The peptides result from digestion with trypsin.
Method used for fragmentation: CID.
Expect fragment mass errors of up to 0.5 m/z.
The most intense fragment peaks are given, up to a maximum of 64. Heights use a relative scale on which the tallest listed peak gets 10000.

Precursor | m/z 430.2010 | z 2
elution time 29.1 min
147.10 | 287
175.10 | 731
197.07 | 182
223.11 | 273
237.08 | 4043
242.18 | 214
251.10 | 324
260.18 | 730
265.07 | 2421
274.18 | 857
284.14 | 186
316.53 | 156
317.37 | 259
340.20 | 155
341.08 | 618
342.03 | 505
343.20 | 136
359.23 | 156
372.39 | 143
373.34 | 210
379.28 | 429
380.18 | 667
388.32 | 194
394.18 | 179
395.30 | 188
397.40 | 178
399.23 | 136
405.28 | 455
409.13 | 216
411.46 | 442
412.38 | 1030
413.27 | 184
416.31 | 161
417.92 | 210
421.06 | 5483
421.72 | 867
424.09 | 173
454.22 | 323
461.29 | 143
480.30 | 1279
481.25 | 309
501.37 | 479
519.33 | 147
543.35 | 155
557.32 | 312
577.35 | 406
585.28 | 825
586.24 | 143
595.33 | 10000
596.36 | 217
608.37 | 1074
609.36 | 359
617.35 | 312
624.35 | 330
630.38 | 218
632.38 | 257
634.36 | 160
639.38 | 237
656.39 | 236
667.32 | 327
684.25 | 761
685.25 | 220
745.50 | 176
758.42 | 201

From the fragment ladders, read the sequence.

The precursor m/z of 430.2010 at charge 2+ translates to a neutral mass of 858.387 Da.

From a start of water plus a proton (19.018), the y ions read from the C-terminal end:
y1 175.10: +156.08 = R
y3 379.28: +204.18 = possibly C + T, or F + G, or G + M(+15.99) (order not shown)
y4 480.30: +101.02 = T
y5 595.33: +115.03 = D
y6 758.42: +163.09 = Y
MH+ - last y ion: 100.97 = T

The b series is read from the N-terminus and starts from a proton (1.007):
b2 265.07: +264.06 = possibly T + Y (order not shown)
b3 380.18: +115.11 = D
b4 481.25: +101.07 = T
Gap from the last b ion to MH+ - H2O: 360.13 = an unassigned stretch

From these steps alone: TYDT[204.18 Da]R.

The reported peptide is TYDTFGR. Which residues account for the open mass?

FG accounts for the 204.18 gap (calc. 204.090).
Calculated mass 858.387 Da; observed 858.387 Da.

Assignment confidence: 98%
Assignments:
* 175.10 = y1
* 237.08 = a2
* 265.07 = b2
* 379.28 = y3
* 380.18 = b3
* 421.06 = precursor-H2O²⁺
* 480.30 = y4
* 481.25 = b4
* 577.35 = y5-H2O
* 595.33 = y5
* 596.36 = y5 iso1
* 667.32 = b6-H2O
* 758.42 = y6